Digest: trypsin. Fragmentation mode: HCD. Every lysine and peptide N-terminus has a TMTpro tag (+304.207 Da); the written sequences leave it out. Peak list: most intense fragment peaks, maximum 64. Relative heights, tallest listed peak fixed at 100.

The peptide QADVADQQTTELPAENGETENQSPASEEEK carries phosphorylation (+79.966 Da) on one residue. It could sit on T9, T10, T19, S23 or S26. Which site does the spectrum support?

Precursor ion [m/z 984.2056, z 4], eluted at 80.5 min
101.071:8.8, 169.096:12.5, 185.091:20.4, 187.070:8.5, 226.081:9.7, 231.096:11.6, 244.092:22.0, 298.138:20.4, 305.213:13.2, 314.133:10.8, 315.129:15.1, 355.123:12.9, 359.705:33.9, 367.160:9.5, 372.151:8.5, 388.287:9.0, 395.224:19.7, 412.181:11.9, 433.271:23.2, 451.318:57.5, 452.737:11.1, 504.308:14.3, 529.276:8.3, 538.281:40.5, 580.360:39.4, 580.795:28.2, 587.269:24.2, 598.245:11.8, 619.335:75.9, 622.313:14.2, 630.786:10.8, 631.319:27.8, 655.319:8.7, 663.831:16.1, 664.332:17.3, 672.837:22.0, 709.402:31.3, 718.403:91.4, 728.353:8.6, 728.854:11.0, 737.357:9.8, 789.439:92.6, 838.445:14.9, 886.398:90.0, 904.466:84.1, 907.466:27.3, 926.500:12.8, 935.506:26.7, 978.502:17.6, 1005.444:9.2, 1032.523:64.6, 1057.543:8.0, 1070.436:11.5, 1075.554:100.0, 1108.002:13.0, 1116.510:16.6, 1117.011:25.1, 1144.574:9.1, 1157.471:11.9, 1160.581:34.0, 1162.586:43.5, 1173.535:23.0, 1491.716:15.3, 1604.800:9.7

Placement on S26 fits y7(2+) at 587.269, y5 at 1005.444 and y7 at 1173.535; placement on S23 does not. S26 accounts for y7(2+) at 587.269, y8(2+) at 630.786 and y7 at 1173.535, which T19 cannot do. A fit to y7(2+) at 587.269, y8(2+) at 630.786 and b11 at 1491.716 is obtained with S26 and not with T10. The modified residue is S26: QADVADQQTTELPAENGETENQSPAS[Phospho]EEEK.

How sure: 0.99
Peak identities: 101.071 = imm Q | 169.096 = internal-PA | 185.091 = internal-SP | 187.070 = internal-AD | 231.096 = internal-TE | 244.092 = internal-DQ | 298.138 = internal-PAE | 305.213 = intact tag | 315.129 = internal-ADQ | 372.151 = internal-DQQ | 412.181 = internal-PAEN | 433.271 = b1 | 451.318 = y1 | 504.308 = b2 | 538.281 = y7-H3PO4(2+) | 580.360 = y2 | 587.269 = y7(2+) | 598.245 = internal-PAENGE | 619.335 = b3 | 630.786 = y8(2+) | 709.402 = y3 | 718.403 = b4 | 789.439 = b5 | 838.445 = y4 | 904.466 = b6 | 907.466 = y5-H3PO4 | 978.502 = y6-H3PO4 | 1005.444 = y5 | 1032.523 = b7 | 1075.554 = y7-H3PO4 | 1116.510 = y18-H3PO4(2+) | 1117.011 = y18-H3PO4(2+) 13C | 1160.581 = b8 | 1162.586 = y8-H3PO4 | 1173.535 = y7 | 1491.716 = b11 | 1604.800 = b12